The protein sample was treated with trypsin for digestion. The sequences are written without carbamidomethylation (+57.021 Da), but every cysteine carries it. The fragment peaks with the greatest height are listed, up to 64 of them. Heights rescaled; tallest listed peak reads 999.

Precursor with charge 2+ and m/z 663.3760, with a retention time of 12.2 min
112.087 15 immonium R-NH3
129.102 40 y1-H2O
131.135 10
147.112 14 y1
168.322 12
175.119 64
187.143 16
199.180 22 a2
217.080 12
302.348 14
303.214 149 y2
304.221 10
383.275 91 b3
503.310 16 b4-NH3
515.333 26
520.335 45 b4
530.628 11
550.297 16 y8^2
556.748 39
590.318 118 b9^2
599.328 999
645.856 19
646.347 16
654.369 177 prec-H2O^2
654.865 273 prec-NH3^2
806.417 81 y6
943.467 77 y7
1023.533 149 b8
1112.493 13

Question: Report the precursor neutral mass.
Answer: The value is 1324.737 Da, the product of (m/z − 1.00728) and 2.

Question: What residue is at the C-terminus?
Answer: Lysine, written K.

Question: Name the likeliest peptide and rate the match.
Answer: IIRHPQYDRK
P(correct): 99%